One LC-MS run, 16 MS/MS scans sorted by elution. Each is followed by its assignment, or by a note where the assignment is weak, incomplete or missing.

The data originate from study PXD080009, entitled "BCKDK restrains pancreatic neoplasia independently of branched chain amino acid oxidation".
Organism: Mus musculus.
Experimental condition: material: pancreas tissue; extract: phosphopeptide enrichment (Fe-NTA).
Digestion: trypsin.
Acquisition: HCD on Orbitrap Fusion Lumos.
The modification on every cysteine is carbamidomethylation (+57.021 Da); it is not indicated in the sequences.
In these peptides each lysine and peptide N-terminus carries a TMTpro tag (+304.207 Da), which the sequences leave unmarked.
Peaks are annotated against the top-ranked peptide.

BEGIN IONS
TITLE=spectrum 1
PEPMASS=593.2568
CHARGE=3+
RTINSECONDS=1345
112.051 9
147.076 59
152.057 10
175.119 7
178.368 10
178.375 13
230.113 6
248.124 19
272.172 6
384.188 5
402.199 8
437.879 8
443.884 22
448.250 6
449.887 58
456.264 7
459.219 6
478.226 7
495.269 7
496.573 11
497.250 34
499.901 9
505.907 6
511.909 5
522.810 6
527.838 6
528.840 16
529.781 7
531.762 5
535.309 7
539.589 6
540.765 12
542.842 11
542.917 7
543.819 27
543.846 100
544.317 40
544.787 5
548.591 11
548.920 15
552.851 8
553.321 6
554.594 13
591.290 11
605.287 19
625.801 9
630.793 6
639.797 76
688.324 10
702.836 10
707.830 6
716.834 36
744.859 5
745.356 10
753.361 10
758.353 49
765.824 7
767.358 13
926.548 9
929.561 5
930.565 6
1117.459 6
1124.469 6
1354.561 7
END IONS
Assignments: y1 147.08 | y2 248.12 | y4 402.20 | b7(2+) 497.25 | b8(2+) 540.77 | b9(2+) 605.29 | b12(2+) 765.82 | y2-18 230.11 | y4-18 384.19 | b8-18(2+) 531.76 | b10-98(2+) 639.80 | b11-98(2+) 688.32 | b12-98(2+) 716.83 | b13-98(2+) 767.36
Call: SSGGREDSES[Phospho]PGTQ (confidence 0.99)
Calculated mass: 1776.7488 Da; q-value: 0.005; Species: Mus musculus

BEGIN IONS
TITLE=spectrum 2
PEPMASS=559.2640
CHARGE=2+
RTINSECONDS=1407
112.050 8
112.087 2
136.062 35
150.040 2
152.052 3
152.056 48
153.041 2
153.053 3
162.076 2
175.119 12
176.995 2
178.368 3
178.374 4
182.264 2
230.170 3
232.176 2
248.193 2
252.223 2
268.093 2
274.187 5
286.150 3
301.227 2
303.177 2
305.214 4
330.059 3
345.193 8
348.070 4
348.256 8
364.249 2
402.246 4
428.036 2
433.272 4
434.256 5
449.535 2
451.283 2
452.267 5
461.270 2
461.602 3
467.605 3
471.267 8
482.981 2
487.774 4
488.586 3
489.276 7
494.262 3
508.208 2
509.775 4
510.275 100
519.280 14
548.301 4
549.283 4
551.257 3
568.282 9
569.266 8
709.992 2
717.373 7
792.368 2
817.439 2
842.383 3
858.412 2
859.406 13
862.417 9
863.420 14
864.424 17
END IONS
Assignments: y1 175.12 | y3 303.18 | y4 402.25 | b1 434.26 | b2 549.28 | y3-17 286.15 | y5-98 471.27 | b4-98 717.37 | p-98(2+) 510.28 | Imm-R-17 112.09 | intact tag 305.21
Call: EDS[Phospho]VGAR (confidence 0.70)

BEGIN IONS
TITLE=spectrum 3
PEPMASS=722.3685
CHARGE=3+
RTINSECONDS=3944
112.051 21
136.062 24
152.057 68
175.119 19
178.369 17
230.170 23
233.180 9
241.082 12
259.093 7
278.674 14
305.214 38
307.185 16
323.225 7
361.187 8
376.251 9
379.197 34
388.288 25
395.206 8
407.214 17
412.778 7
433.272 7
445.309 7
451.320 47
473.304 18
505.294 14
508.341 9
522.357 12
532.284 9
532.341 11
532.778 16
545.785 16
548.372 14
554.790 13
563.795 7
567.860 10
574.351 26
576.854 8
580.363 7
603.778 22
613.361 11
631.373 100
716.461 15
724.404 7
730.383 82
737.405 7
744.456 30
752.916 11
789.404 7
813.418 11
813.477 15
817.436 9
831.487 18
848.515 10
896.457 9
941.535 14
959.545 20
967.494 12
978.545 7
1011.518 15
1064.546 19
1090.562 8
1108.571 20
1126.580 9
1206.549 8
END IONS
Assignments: y1 175.12 | y5 532.28 | y7 730.38 | y11 1206.55 | y11(2+) 603.78 | b2 473.30 | b3 574.35 | b4 631.37 | b5 744.46 | b6 831.49 | b7 959.55 | y8-98 813.42 | y8-98(2+) 407.21 | y10-98 1011.52 | y11-98 1108.57 | y11-98(2+) 554.79 | b4-18 613.36 | b6-18 813.48 | b7-18 941.54 | a2 445.31 | a5 716.46 | intact tag 305.21
Call: PATGISQPPTT[Phospho]PTGQATR (confidence 0.95)
Calculated mass: 2164.0850 Da; Species: Mus musculus

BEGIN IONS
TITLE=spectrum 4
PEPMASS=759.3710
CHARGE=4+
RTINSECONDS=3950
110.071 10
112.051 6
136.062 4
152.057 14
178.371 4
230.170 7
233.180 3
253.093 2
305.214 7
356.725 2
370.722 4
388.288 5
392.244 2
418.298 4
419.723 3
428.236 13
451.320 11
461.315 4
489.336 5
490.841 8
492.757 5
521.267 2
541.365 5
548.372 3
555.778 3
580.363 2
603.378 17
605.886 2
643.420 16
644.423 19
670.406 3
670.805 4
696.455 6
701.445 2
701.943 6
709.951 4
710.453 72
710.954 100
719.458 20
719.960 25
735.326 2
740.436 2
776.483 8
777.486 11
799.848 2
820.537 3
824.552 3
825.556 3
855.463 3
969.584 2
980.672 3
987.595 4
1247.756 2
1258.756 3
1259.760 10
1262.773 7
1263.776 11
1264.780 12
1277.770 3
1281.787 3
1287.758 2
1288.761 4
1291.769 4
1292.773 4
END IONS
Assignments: b1 418.30 | b2 489.34 | b4 740.44 | b4(2+) 370.72 | b5 855.46 | b5(2+) 428.24 | b5-17(2+) 419.72 | Imm-H 110.07 | intact tag 305.21
Call: LAHNDPPQQYSPSLATTSSSSHNPGH (confidence 0.35)

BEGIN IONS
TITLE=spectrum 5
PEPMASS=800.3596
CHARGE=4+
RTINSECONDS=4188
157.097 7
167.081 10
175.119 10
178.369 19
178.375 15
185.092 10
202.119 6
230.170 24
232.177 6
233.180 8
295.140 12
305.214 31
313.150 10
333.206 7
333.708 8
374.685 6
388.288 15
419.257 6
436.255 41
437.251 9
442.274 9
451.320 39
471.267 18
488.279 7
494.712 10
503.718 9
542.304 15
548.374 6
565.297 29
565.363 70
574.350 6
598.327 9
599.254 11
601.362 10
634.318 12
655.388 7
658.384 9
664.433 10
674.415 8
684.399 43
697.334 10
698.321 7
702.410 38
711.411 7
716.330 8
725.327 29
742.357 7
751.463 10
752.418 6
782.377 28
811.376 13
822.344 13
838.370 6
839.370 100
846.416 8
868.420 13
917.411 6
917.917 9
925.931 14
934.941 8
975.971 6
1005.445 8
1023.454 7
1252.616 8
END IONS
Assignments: y1 451.32 | y2 565.36 | y3 664.43 | y4 751.46 | y8 1252.62 | y13(2+) 917.41 | b1 436.26 | b2 565.30 | b3 725.33 | b4 839.37 | b6 1023.45 | y13-98(2+) 868.42 | y14-98(2+) 925.93 | b4-17 822.34 | b6-18 1005.45 | a3 697.33 | a4 811.38 | internal PS-28 157.10 | internal PS-18 167.08 | internal PS 185.09 | internal PSQ-18 295.14 | internal PSQ 313.15 | intact tag 305.21 | y13(2+)+i 917.92
Call: MECNPSQVN[Deamidated]GS[Phospho]RNSPDECSVNK (confidence 0.90)
Calculated mass: 3197.4074 Da; Species: Mus musculus

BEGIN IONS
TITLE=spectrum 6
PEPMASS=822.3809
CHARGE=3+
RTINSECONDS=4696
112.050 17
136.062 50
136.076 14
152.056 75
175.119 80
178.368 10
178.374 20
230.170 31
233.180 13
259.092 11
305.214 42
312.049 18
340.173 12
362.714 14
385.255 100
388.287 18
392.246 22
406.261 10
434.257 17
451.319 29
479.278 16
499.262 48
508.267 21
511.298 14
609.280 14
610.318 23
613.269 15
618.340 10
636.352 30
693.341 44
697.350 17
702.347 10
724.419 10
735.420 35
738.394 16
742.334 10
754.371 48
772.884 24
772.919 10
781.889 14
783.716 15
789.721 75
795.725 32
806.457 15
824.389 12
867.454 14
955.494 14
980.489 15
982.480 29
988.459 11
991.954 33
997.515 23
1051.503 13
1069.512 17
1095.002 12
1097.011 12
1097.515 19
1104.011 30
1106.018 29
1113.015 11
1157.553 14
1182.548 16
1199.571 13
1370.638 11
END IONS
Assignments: y1 175.12 | y3 385.26 | y5 609.28 | y14(2+) 742.33 | b1 392.25 | b2 479.28 | b3 610.32 | b4 697.35 | b5 754.37 | b6 867.45 | b7 982.48 | b8 1069.51 | b11 1370.64 | y5-98 511.30 | y7-98 724.42 | y7-98(2+) 362.71 | y10-98 997.52 | y10-98(2+) 499.26 | y12-98 1199.57 | y14-98(2+) 693.34 | y20-98(2+) 988.46 | b8-18 1051.50 | b18-98(2+) 991.95 | p-98(3+) 789.72 | intact tag 305.21
Call: SSMSGLDSVSDSGEGRGS[Phospho]PLR (confidence 0.99)
Calculated mass: 2464.1226 Da; Species: Mus musculus

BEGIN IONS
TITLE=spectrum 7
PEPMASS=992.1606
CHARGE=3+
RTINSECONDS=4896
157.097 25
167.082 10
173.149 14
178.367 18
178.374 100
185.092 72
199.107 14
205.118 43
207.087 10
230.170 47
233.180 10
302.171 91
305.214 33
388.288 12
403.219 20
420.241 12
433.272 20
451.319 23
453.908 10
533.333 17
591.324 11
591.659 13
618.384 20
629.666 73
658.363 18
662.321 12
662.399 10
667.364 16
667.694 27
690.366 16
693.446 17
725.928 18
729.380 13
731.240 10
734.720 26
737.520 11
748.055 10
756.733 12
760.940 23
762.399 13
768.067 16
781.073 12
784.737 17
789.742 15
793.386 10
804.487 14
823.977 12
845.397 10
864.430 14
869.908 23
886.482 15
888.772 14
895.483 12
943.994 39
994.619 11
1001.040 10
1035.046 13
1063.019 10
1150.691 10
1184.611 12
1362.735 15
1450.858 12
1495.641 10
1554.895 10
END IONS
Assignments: y2 205.12 | y3 302.17 | y4 403.22 | b1 433.27 | b3 994.62 | b4(2+) 533.33 | b6(2+) 618.38 | b8 1450.86 | b8(2+) 725.93 | b11-98(2+) 886.48 | b12-98(2+) 943.99 | intact tag 305.21
Call: QKEAGLSQS[Phospho]HDDLSNTTATPSV (confidence 0.75); else QKEAGLS[Phospho]QSHDDLSNTTATPSV (confidence 0.05)
Same sequence; the site is what is uncertain.

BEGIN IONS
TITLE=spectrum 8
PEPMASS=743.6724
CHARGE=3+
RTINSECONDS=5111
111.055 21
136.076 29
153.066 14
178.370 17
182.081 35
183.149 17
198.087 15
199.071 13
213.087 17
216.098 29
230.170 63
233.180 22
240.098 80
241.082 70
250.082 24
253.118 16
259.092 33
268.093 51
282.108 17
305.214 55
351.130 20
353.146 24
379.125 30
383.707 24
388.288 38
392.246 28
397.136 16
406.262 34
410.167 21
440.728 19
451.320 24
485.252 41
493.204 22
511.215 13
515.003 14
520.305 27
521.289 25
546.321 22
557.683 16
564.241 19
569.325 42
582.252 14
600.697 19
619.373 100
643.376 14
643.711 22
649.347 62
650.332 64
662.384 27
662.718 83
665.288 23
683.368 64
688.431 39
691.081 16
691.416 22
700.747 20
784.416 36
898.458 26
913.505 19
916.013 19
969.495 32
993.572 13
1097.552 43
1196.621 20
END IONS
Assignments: y1 182.08 | y2 253.12 | b1 406.26 | b2 569.33 | b3 683.37 | b4 784.42 | b5 898.46 | b6 969.50 | b7 1097.55 | b8 1196.62 | Imm-Y 136.08 | intact tag 305.21
Call: TYNTNAQVPDS[Phospho]AGTATAY (confidence 0.55); else TYNTNAQVPDSAGT[Phospho]ATAY (confidence 0.25); else TYNTNAQVPDSAGTAT[Phospho]AY (confidence 0.10); else TYNTNAQVPDSAGTATAY[Phospho] (confidence 0.05)
Same sequence; the site is what is uncertain.

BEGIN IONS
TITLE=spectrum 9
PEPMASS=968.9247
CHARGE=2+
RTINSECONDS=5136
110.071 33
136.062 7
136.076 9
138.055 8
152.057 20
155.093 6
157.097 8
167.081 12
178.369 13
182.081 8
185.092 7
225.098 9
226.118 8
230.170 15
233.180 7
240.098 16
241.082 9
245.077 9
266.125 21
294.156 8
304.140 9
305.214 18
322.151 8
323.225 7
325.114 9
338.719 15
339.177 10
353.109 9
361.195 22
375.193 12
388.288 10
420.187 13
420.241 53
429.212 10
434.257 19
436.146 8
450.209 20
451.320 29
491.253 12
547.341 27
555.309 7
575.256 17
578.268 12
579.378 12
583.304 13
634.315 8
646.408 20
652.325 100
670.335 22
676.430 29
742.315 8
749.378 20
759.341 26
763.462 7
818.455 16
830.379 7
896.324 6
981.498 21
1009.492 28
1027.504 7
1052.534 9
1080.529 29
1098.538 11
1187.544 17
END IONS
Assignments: y1 182.08 | y4 575.26 | y6 759.34 | y7 830.38 | y10 1187.54 | b1 420.24 | b2 583.30 | y3-18 420.19 | y6-17 742.32 | b3-98 652.33 | b4-98 749.38 | b6-98 1009.49 | b7-98 1080.53 | a2 555.31 | internal PSH-18 304.14 | internal PSH 322.15 | internal PPYA 429.21 | internal PSHQ 450.21 | internal PSHQQ 578.27 | Imm-H 110.07 | Imm-Y 136.08 | intact tag 305.21
Call: DYS[Phospho]PPYAPSHQQY (confidence 0.99)
Calculated mass: 1935.8365 Da; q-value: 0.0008; Species: Mus musculus

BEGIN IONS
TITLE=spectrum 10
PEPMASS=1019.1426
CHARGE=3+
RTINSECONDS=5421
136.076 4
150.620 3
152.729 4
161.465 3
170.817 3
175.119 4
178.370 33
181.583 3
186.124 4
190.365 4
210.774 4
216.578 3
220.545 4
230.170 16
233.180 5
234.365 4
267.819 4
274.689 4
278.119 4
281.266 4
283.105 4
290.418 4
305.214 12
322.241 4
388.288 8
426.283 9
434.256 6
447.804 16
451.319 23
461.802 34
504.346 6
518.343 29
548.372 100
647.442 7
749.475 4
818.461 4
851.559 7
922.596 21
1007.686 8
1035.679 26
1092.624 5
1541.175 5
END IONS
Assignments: y1 451.32 | y2 548.37 | y2(2+) 274.69 | y3 647.44 | b2 851.56 | b2(2+) 426.28 | b3 922.60 | b3(2+) 461.80 | b4 1035.68 | b4(2+) 518.34 | a4 1007.69 | intact tag 305.21
Call: KNAIPS[Phospho]DS[Phospho]EADS[Phospho]DTEVPK (confidence 0.30); else KNAIPSDS[Phospho]EADS[Phospho]DT[Phospho]EVPK (confidence 0.20); else KNAIPS[Phospho]DSEADS[Phospho]DT[Phospho]EVPK (confidence 0.20); else KNAIPS[Phospho]DS[Phospho]EADSDT[Phospho]EVPK (confidence 0.10)
Same sequence; the site is what is uncertain.

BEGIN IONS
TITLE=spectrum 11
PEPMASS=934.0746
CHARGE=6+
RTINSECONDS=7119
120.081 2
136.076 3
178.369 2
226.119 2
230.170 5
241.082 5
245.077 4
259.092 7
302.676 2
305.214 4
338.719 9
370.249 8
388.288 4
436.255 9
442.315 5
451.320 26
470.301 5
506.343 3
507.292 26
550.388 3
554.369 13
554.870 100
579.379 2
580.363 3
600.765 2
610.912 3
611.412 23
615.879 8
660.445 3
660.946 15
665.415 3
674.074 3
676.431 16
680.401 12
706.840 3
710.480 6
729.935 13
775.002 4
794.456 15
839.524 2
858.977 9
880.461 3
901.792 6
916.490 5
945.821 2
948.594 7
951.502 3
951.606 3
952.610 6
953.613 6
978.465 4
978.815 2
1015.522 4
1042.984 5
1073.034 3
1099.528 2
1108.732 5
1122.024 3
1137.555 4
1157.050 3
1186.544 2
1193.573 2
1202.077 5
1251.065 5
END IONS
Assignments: y1 451.32 | y2(2+) 442.32 | y3(2+) 506.34 | y4 1108.73 | y4(2+) 554.87 | y4(3+) 370.25 | y5(2+) 611.41 | y6(2+) 660.95 | y7(2+) 710.48 | y8(2+) 775.00 | y9(2+) 839.52 | b1 436.26 | b2 507.29 | b6(2+) 615.88 | b7(2+) 680.40 | b8(2+) 729.94 | b9(2+) 794.46 | b10(2+) 858.98 | b11(2+) 916.49 | b14(2+) 1122.02 | b15(2+) 1186.54 | b16(2+) 1251.07 | b13-98(2+) 1015.52 | b14-98(2+) 1073.03 | b15-98(2+) 1137.56 | b16-98(2+) 1202.08 | internal PQ 226.12 | internal EE-18 241.08 | internal ED 245.08 | internal EE 259.09 | intact tag 305.21
Call: MAPPPKEVEEDS[Phospho]EDEEMS[Phospho]EDEDDS[Phospho]S[Phospho]GEEEVVIPQKK (confidence 0.95)
Calculated mass: 5598.4192 Da; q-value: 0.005; Species: Mus musculus

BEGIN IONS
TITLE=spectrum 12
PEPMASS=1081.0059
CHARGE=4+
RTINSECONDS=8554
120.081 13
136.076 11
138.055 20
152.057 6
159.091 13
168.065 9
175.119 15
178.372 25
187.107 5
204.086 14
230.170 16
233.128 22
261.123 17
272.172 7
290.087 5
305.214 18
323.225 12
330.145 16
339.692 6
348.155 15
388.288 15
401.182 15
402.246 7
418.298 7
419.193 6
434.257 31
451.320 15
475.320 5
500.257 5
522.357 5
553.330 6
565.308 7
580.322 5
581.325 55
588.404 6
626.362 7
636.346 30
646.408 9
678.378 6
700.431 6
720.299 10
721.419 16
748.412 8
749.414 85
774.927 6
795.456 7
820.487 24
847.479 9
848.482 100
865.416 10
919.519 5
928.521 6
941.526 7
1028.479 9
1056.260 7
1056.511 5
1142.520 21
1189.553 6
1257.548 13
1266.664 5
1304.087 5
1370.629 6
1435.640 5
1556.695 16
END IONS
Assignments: y1 175.12 | y3 402.25 | y4 565.31 | y5 636.35 | y7 865.42 | y8 1028.48 | y9 1142.52 | y10 1257.55 | y11 1370.63 | y13 1556.70 | y17(2+) 1189.55 | y19(2+) 1304.09 | b1 434.26 | b2 581.33 | b3 678.38 | b4 749.41 | b5 848.48 | b9 1266.66 | a2 553.33 | a4 721.42 | a5 820.49 | internal PY-28 233.13 | internal PY 261.12 | internal PYS-18 330.15 | internal PYS 348.16 | internal PYSA 419.19 | internal PYSAWD 720.30 | Imm-F 120.08 | Imm-Y 136.08 | Imm-W 159.09 | intact tag 305.21
Call: EFPAVPYSAWDFNDNKCN[Deamidated]GEIDNYNDAYQVR (confidence 0.85); else EFPAVPYSAWDFNDN[Deamidated]KCNGEIDNYNDAYQVR (confidence 0.10)
Same sequence; the site is what is uncertain.
Calculated mass: 4319.9991 Da

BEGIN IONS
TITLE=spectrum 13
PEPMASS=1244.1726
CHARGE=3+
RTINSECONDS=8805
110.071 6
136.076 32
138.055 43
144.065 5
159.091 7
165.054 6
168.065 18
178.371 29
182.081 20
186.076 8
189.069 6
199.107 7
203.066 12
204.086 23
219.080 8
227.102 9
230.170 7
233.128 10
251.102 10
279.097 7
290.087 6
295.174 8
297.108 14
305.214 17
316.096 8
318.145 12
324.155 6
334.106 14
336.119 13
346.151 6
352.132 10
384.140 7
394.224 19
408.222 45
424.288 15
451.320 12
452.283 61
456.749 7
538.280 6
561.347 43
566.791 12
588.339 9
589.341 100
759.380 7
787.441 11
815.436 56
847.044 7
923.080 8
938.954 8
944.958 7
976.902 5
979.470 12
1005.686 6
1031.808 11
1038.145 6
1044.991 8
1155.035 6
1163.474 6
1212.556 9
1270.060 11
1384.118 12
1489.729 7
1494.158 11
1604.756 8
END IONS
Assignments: y1 182.08 | y2 297.11 | y3 384.14 | b1 452.28 | b2 589.34 | b2(2+) 295.17 | b4 815.44 | b4(2+) 408.22 | b5(2+) 456.75 | b6(2+) 538.28 | b7(2+) 566.79 | b10 1489.73 | b11 1604.76 | b13(2+) 944.96 | y2-18 279.10 | b14-98(2+) 979.47 | b15-98(2+) 1044.99 | b17-98(2+) 1155.04 | b18-98(2+) 1212.56 | b19-98(2+) 1270.06 | b21-98(2+) 1384.12 | b23-98(2+) 1494.16 | a1 424.29 | a2 561.35 | a4 787.44 | internal MG 189.07 | internal PE-28 199.11 | internal SD 203.07 | internal MS 219.08 | internal PE 227.10 | internal MSD-18 316.10 | internal PYG 318.15 | internal PEP 324.16 | internal MSD 334.11 | internal GYD 336.12 | internal MGY 352.13 | Imm-H 110.07 | Imm-Y 136.08 | intact tag 305.21
Call: FHPEPYGLEDDQRS[Phospho]MGYDDLDYGMMSDY (confidence 0.99)
Calculated mass: 3729.4948 Da; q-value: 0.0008

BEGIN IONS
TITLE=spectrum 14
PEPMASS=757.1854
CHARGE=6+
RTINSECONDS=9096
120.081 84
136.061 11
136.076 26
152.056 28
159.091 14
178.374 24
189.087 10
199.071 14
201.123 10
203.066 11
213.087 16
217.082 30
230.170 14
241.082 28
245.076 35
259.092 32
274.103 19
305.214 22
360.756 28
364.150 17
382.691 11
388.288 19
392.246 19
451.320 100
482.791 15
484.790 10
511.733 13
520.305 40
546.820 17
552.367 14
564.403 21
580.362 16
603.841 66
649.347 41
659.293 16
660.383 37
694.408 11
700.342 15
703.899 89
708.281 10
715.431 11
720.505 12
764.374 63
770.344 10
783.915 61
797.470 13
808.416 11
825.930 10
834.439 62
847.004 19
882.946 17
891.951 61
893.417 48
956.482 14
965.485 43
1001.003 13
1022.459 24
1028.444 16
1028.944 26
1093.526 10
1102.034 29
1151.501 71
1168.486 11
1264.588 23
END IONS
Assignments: y1 451.32 | y3 720.51 | y3(2+) 360.76 | y5(2+) 482.79 | y6(2+) 546.82 | y7(2+) 603.84 | y8(2+) 660.38 | y9(2+) 703.90 | y10(2+) 783.92 | y11(2+) 834.44 | y12(2+) 891.95 | y13(2+) 965.49 | y14(2+) 1001.00 | y16(2+) 1102.03 | b1 392.25 | b2 520.31 | b3 649.35 | b4 764.37 | b5 893.42 | b6 1022.46 | b7 1151.50 | b8 1264.59 | y11-17(2+) 825.93 | y12-18(2+) 882.95 | y13-18(2+) 956.48 | y16-17(2+) 1093.53 | internal ST 189.09 | internal SE-18 199.07 | internal IS 201.12 | internal SD 203.07 | internal SE 217.08 | internal EE-18 241.08 | internal ED 245.08 | internal EE 259.09 | internal SDA 274.10 | internal SEF 364.15 | Imm-F 120.08 | intact tag 305.21
Call: SQEDEEEISTS[Phospho]PGVSEFVSDAFDTCSLNQEDLRK selected as M+1 (confidence 0.60); else SQEDEEEISTSPGVS[Phospho]EFVSDAFDTCSLNQEDLRK selected as M+1 (confidence 0.20); else SQEDEEEIS[Phospho]TSPGVSEFVSDAFDTCSLNQEDLRK selected as M+1 (confidence 0.10); else SQEDEEEIST[Phospho]SPGVSEFVSDAFDTCSLNQEDLRK selected as M+1 (confidence 0.05)
Same sequence; the site is what is uncertain.
Species: Mus musculus

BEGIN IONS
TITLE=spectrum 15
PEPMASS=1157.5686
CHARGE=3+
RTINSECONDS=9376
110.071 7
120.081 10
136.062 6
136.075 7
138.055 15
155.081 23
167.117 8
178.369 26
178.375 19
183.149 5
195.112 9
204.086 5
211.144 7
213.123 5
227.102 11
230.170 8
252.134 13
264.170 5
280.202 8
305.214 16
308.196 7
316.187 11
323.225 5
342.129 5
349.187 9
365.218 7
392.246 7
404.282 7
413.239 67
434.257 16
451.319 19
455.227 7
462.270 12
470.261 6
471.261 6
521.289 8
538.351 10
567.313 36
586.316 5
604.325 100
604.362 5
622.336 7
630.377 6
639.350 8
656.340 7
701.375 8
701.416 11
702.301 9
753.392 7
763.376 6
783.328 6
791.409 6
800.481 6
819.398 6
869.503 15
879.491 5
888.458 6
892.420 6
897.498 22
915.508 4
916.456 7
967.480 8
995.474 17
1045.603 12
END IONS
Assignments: y3 316.19 | y4 413.24 | y5 470.26 | y6 567.31 | b1 392.25 | b2 521.29 | b3 702.30 | b6 995.47 | b3-98 604.33 | b4-98 701.38 | b6-98 897.50 | a6 967.48 | internal PG 155.08 | internal PP-28 167.12 | internal PI-28 183.15 | internal PP 195.11 | internal PI 211.14 | internal PE 227.10 | internal PGP 252.13 | internal PPI 308.20 | internal PGPP 349.19 | internal GPPI 365.22 | internal PPPY 455.23 | internal PGPPI 462.27 | internal PPYL 471.26 | internal PPPYLA 639.35 | internal PPYLAN 656.34 | Imm-F 120.08 | Imm-Y 136.08 | intact tag 305.21
Call: SET[Phospho]PPVPPPPPYLANYPGFPENGTPGPPIS (confidence 0.80)

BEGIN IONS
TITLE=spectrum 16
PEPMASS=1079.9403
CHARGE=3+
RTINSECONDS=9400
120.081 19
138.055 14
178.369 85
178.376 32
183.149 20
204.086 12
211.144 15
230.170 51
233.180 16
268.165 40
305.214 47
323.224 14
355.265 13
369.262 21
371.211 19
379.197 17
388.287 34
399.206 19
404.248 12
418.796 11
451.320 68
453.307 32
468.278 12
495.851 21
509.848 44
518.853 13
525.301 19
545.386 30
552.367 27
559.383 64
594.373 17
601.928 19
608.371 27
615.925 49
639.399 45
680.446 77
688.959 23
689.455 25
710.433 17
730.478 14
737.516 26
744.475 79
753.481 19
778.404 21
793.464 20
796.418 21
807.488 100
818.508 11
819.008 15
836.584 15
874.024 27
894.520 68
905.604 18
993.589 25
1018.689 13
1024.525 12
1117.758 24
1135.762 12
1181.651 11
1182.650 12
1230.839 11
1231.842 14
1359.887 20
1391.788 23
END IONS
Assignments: y1 451.32 | y2 552.37 | y3 639.40 | y4 710.43 | y5 807.49 | y5(2+) 404.25 | y6 894.52 | y7 993.59 | y9 1181.65 | y11 1391.79 | b1 737.52 | b1(2+) 369.26 | b2 836.58 | b2(2+) 418.80 | b5(2+) 608.37 | b8(2+) 793.46 | b3-98 905.60 | b3-98(2+) 453.31 | b4-98 1018.69 | b4-98(2+) 509.85 | b5-98 1117.76 | b5-98(2+) 559.38 | b6-98 1230.84 | b6-98(2+) 615.93 | b7-98 1359.89 | b7-98(2+) 680.45 | b8-98(2+) 744.48 | b10-98(2+) 874.02 | internal PL-28 183.15 | internal PL 211.14 | internal PLG 268.17 | internal PLGM 399.21 | intact tag 305.21 | y9+i 1182.65 | b6-98+i 1231.84
Call: KVS[Phospho]LVLEQMQPLGMVSPASTK selected as M+2 (confidence 0.99)
Calculated mass: 3234.7943 Da; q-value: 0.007; Species: Mus musculus